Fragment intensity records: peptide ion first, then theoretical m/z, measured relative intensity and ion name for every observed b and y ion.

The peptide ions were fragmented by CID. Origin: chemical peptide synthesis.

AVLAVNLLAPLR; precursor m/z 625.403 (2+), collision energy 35
    x:284.197 intensity:3 label:b(3)+
    x:355.234 intensity:5 label:b(4)+
    x:385.256 intensity:69 label:y(3)+
    x:454.302 intensity:6 label:b(5)+
    x:456.293 intensity:100 label:y(4)+
    x:540.350 intensity:10 label:y(10)++
    x:568.345 intensity:8 label:b(6)+
    x:569.377 intensity:22 label:y(5)+
    x:589.885 intensity:2 label:y(11)++
    x:681.429 intensity:14 label:b(7)+
    x:682.461 intensity:9 label:y(6)+
    x:794.513 intensity:64 label:b(8)+
    x:796.504 intensity:17 label:y(7)+
    x:865.551 intensity:54 label:b(9)+
    x:895.572 intensity:8 label:y(8)+
    x:962.603 intensity:2 label:b(10)+
    x:966.609 intensity:5 label:y(9)+
    x:1075.687 intensity:4 label:b(11)+
    x:1079.693 intensity:2 label:y(10)+

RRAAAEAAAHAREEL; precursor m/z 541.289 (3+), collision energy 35
    x:263.664 intensity:12 label:b(5)++
    x:313.210 intensity:6 label:b(2)+
    x:328.185 intensity:100 label:b(6)++
    x:363.704 intensity:44 label:b(7)++
    x:377.696 intensity:50 label:y(6)++
    x:390.187 intensity:12 label:y(3)+
    x:399.222 intensity:50 label:b(8)++
    x:413.214 intensity:31 label:y(7)++
    x:434.741 intensity:88 label:b(9)++
    x:448.733 intensity:69 label:y(8)++
    x:455.284 intensity:31 label:b(4)+
    x:484.251 intensity:88 label:y(9)++
    x:526.321 intensity:31 label:b(5)+
    x:617.325 intensity:69 label:y(5)+
    x:655.363 intensity:25 label:b(6)+
    x:681.361 intensity:12 label:b(13)++
    x:726.401 intensity:19 label:b(7)+
    x:733.379 intensity:19 label:y(14)++
    x:745.882 intensity:12 label:b(14)++
    x:754.384 intensity:69 label:y(6)+
    x:797.438 intensity:6 label:b(8)+
    x:825.421 intensity:44 label:y(7)+
    x:868.475 intensity:12 label:b(9)+
    x:896.458 intensity:25 label:y(8)+
    x:967.496 intensity:25 label:y(9)+

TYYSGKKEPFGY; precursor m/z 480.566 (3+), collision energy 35
    x:265.118 intensity:6 label:b(2)+
    x:463.243 intensity:1 label:y(8)++
    x:506.759 intensity:3 label:y(9)++
    x:588.290 intensity:100 label:y(10)++
    x:629.809 intensity:2 label:b(11)++
    x:669.822 intensity:21 label:y(11)++

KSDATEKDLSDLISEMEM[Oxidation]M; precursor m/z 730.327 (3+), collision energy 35
    x:297.094 intensity:9 label:y(2)+
    x:426.136 intensity:5 label:y(3)+
    x:438.209 intensity:1 label:b(8)++
    x:494.751 intensity:4 label:b(9)++
    x:503.246 intensity:1 label:b(5)+
    x:538.267 intensity:3 label:b(10)++
    x:557.177 intensity:10 label:y(4)+
    x:595.780 intensity:9 label:b(11)++
    x:632.289 intensity:5 label:b(6)+
    x:652.322 intensity:10 label:b(12)++
    x:686.219 intensity:7 label:y(5)+
    x:708.864 intensity:80 label:b(13)++
    x:752.380 intensity:15 label:b(14)++
    x:760.384 intensity:2 label:b(7)+
    x:773.251 intensity:32 label:y(6)+
    x:816.902 intensity:26 label:b(15)++
    x:843.867 intensity:1 label:y(14)++
    x:875.411 intensity:1 label:b(8)+
    x:882.422 intensity:42 label:b(16)++
    x:886.336 intensity:6 label:y(7)+
    x:894.391 intensity:1 label:y(15)++
    x:929.910 intensity:1 label:y(16)++
    x:946.943 intensity:82 label:b(17)++
    x:988.495 intensity:2 label:b(9)+
    x:999.420 intensity:2 label:y(8)+
    x:1020.461 intensity:100 label:b(18)++
    x:1030.939 intensity:2 label:y(18)++
    x:1114.447 intensity:1 label:y(9)+
    x:1201.479 intensity:1 label:y(10)+

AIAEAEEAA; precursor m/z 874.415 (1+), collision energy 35
    x:385.208 intensity:1 label:b(4)+
    x:456.245 intensity:3 label:b(5)+
    x:490.214 intensity:2 label:y(5)+
    x:585.288 intensity:11 label:b(6)+
    x:619.257 intensity:3 label:y(6)+
    x:690.294 intensity:4 label:y(7)+
    x:714.330 intensity:38 label:b(7)+
    x:785.368 intensity:100 label:b(8)+

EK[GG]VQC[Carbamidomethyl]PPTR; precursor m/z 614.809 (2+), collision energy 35
    x:175.119 intensity:1 label:y(1)+
    x:372.188 intensity:11 label:b(2)+
    x:373.219 intensity:6 label:y(3)+
    x:470.272 intensity:100 label:y(4)+
    x:471.256 intensity:28 label:b(3)+
    x:550.287 intensity:3 label:y(8)++
    x:599.315 intensity:8 label:b(4)+
    x:630.303 intensity:39 label:y(5)+
    x:758.361 intensity:49 label:y(6)+
    x:759.345 intensity:26 label:b(5)+
    x:857.430 intensity:34 label:y(7)+
    x:1054.499 intensity:3 label:b(8)+

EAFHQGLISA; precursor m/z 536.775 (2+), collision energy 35
    x:177.087 intensity:52 label:y(2)+
    x:201.087 intensity:11 label:b(2)+
    x:290.171 intensity:19 label:y(3)+
    x:348.155 intensity:2 label:b(3)+
    x:392.193 intensity:5 label:b(7)++
    x:403.255 intensity:3 label:y(4)+
    x:436.735 intensity:3 label:y(8)++
    x:448.735 intensity:22 label:b(8)++
    x:460.277 intensity:6 label:y(5)+
    x:472.253 intensity:6 label:y(9)++
    x:485.214 intensity:8 label:b(4)+
    x:492.251 intensity:58 label:b(9)++
    x:588.335 intensity:3 label:y(6)+
    x:613.273 intensity:3 label:b(5)+
    x:670.294 intensity:2 label:b(6)+
    x:725.394 intensity:5 label:y(7)+
    x:783.378 intensity:33 label:b(7)+
    x:872.462 intensity:5 label:y(8)+
    x:896.462 intensity:100 label:b(8)+

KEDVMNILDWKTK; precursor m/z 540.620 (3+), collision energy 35
    x:187.090 intensity:5 label:b(3)++
    x:248.160 intensity:30 label:y(2)+
    x:258.145 intensity:6 label:b(2)+
    x:281.671 intensity:3 label:y(4)++
    x:302.144 intensity:8 label:b(5)++
    x:339.184 intensity:28 label:y(5)++
    x:359.165 intensity:14 label:b(6)++
    x:373.172 intensity:5 label:b(3)+
    x:376.255 intensity:2 label:y(3)+
    x:395.727 intensity:4 label:y(6)++
    x:415.707 intensity:25 label:b(7)++
    x:452.269 intensity:1 label:y(7)++
    x:472.240 intensity:28 label:b(4)+
    x:509.290 intensity:25 label:y(8)++
    x:529.763 intensity:4 label:b(9)++
    x:562.335 intensity:3 label:y(4)+
    x:574.810 intensity:6 label:y(9)++
    x:603.281 intensity:100 label:b(5)+
    x:622.803 intensity:12 label:b(10)++
    x:624.344 intensity:16 label:y(10)++
    x:677.362 intensity:35 label:y(5)+
    x:681.858 intensity:5 label:y(11)++
    x:686.850 intensity:33 label:b(11)++
    x:717.324 intensity:74 label:b(6)+
    x:737.374 intensity:36 label:b(12)++
    x:746.379 intensity:10 label:y(12)++
    x:790.446 intensity:3 label:y(6)+
    x:830.408 intensity:18 label:b(7)+
    x:1017.573 intensity:5 label:y(8)+

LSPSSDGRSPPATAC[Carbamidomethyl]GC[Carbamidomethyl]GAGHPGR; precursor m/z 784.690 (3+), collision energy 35
    x:329.193 intensity:53 label:y(3)+
    x:466.252 intensity:7 label:y(4)+
    x:514.711 intensity:13 label:y(10)++
    x:523.274 intensity:27 label:y(5)+
    x:550.230 intensity:7 label:y(11)++
    x:594.311 intensity:7 label:y(6)+
    x:600.753 intensity:7 label:y(12)++
    x:651.332 intensity:27 label:y(7)+
    x:733.325 intensity:27 label:y(15)++
    x:742.844 intensity:13 label:b(15)++
    x:776.841 intensity:13 label:y(16)++
    x:811.363 intensity:13 label:y(8)+
    x:868.384 intensity:33 label:y(9)+
    x:883.402 intensity:47 label:y(18)++
    x:887.422 intensity:13 label:b(9)+
    x:915.399 intensity:7 label:b(19)++
    x:940.916 intensity:13 label:y(19)++
    x:984.474 intensity:20 label:b(10)+
    x:1012.439 intensity:100 label:b(21)++
    x:1028.415 intensity:47 label:y(10)+
    x:1076.474 intensity:93 label:y(22)++
    x:1099.452 intensity:7 label:y(11)+

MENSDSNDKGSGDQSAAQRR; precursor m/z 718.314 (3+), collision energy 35
    x:261.090 intensity:7 label:b(2)+
    x:408.725 intensity:14 label:y(7)++
    x:494.750 intensity:3 label:y(9)++
    x:538.266 intensity:3 label:y(10)++
    x:566.776 intensity:17 label:y(11)++
    x:577.192 intensity:1 label:b(5)+
    x:630.824 intensity:1 label:y(12)++
    x:664.224 intensity:2 label:b(6)+
    x:669.249 intensity:10 label:b(13)++
    x:688.385 intensity:15 label:y(6)+
    x:745.359 intensity:9 label:y(14)++
    x:788.875 intensity:6 label:y(15)++
    x:816.443 intensity:3 label:y(7)+
    x:846.388 intensity:24 label:y(16)++
    x:889.904 intensity:6 label:y(17)++
    x:946.926 intensity:100 label:y(18)++
    x:989.911 intensity:1 label:b(19)++
    x:1011.447 intensity:22 label:y(19)++
    x:1021.389 intensity:1 label:b(9)+
    x:1078.411 intensity:1 label:b(10)+
    x:1337.491 intensity:1 label:b(13)+

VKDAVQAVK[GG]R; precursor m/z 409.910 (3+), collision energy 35
    x:175.119 intensity:7 label:y(1)+
    x:209.132 intensity:3 label:y(2)++
    x:228.171 intensity:11 label:b(2)+
    x:257.155 intensity:9 label:b(5)++
    x:258.666 intensity:28 label:y(3)++
    x:294.185 intensity:24 label:y(4)++
    x:321.184 intensity:48 label:b(6)++
    x:343.198 intensity:16 label:b(3)+
    x:356.703 intensity:37 label:b(7)++
    x:358.214 intensity:26 label:y(5)++
    x:414.235 intensity:7 label:b(4)+
    x:417.257 intensity:79 label:y(2)+
    x:443.267 intensity:3 label:y(7)++
    x:500.780 intensity:27 label:y(8)++
    x:513.303 intensity:66 label:b(5)+
    x:516.325 intensity:68 label:y(3)+
    x:527.306 intensity:7 label:b(9)++
    x:564.828 intensity:18 label:y(9)++
    x:587.362 intensity:100 label:y(4)+
    x:641.362 intensity:15 label:b(6)+
    x:712.399 intensity:23 label:b(7)+
    x:715.421 intensity:4 label:y(5)+

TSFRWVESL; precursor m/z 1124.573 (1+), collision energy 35
    x:492.257 intensity:22 label:b(4)+
    x:633.324 intensity:7 label:y(5)+
    x:678.336 intensity:7 label:b(5)+
    x:777.404 intensity:7 label:b(6)+
    x:789.425 intensity:5 label:y(6)+
    x:906.447 intensity:100 label:b(7)+
    x:936.494 intensity:8 label:y(7)+
    x:993.479 intensity:18 label:b(8)+
    x:1023.526 intensity:4 label:y(8)+

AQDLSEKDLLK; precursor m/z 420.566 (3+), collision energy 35
    x:147.113 intensity:1 label:y(1)+
    x:200.103 intensity:8 label:b(2)+
    x:315.130 intensity:3 label:b(3)+
    x:373.281 intensity:4 label:y(3)+
    x:444.209 intensity:1 label:b(8)++
    x:473.284 intensity:15 label:y(8)++
    x:488.308 intensity:2 label:y(4)+
    x:530.798 intensity:100 label:y(9)++
    x:594.827 intensity:11 label:y(10)++

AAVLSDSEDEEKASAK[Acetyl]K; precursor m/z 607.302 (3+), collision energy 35
    x:242.150 intensity:11 label:b(3)+
    x:355.234 intensity:7 label:b(4)+
    x:442.266 intensity:4 label:b(5)+
    x:475.287 intensity:1 label:y(4)+
    x:524.269 intensity:1 label:y(9)++
    x:557.293 intensity:2 label:b(6)+
    x:588.791 intensity:4 label:y(10)++
    x:632.307 intensity:7 label:y(11)++
    x:689.820 intensity:17 label:y(12)++
    x:733.336 intensity:76 label:y(13)++
    x:789.878 intensity:100 label:y(14)++
    x:839.413 intensity:41 label:y(15)++
    x:874.931 intensity:1 label:y(16)++